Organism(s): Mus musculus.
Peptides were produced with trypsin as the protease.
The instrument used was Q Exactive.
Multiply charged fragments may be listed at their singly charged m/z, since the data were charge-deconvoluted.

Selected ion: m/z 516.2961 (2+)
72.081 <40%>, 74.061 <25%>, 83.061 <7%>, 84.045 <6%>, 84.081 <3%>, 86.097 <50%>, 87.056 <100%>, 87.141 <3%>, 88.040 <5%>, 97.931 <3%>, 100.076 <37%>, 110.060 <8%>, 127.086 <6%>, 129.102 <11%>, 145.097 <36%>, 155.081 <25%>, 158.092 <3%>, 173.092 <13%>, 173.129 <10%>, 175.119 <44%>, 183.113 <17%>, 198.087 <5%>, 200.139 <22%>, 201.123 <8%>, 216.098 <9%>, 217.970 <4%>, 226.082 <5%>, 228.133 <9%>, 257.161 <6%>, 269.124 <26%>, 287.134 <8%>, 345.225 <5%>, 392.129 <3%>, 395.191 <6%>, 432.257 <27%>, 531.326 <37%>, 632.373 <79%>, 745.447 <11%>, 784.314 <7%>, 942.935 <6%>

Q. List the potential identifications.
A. ATNLTVSAVR, 0.99

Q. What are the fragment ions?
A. {"immonium V": 72.081, "immonium T": 74.061, "immonium L/I": 86.097, "immonium N": 87.056, "a2": 145.097, "b2-H2O": 155.081, "y1-NH3": 158.092, "b2": 173.092, "internal TV-CO": 173.129, "y1": 175.119, "internal TV-H2O": 183.113, "internal TN-H2O": 198.087, "internal NL-CO": 200.139, "internal TV": 201.123, "internal TN": 216.098, "internal NL": 228.133, "y2-NH3": 257.161, "b3-H2O": 269.124, "b3": 287.134, "y3": 345.225, "y4": 432.257, "y5": 531.326, "y6": 632.373}

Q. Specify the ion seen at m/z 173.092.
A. What appears at m/z 173.092 is b2, namely the first 2 residues (AT), charge 1+.